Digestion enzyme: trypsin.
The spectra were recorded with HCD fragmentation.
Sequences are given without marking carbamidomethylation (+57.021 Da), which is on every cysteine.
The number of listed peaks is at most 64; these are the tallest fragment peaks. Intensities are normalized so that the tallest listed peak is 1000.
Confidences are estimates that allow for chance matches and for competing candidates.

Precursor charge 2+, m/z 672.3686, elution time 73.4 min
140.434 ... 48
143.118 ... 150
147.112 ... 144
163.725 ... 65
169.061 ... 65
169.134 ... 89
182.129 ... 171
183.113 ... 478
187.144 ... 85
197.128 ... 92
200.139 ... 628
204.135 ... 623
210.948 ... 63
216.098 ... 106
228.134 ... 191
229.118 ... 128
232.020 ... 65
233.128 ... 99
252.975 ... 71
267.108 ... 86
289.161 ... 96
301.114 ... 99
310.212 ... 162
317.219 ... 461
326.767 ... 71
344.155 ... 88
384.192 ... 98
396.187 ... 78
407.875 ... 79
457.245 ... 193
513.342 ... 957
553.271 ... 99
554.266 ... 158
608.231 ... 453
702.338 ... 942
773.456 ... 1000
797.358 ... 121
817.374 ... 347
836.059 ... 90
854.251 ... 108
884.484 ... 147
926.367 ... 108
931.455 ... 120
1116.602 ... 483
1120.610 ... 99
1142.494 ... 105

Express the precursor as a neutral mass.
Neutral mass = 2 × (m/z − 1.00728) = 1342.723 Da.

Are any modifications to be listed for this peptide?
Modifications to report: none.

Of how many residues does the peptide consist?
Residues: 12.

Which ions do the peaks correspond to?
y1 +K (147.112), y2 +G (204.135), y3 +I (317.219), y5 +PV (513.342), y7 +PY (773.456), y10 +TNQ (1116.602), b2 +QV (228.134), y8-NH3 (884.484), b5-H2O (553.271), b5-NH3 (554.266), a2 (200.139), int(PV-CO) (169.134), int(PV) (197.128), int(TN) (216.098), int(PVI) (310.212), int(TNQ) (344.155), int(PYPV) (457.245)

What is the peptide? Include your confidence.
QVTNQPYPVIGK (secure)

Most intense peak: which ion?
The signal at m/z 773.456 corresponds to y7, namely the last 7 residues (PYPVIGK), charge 1+.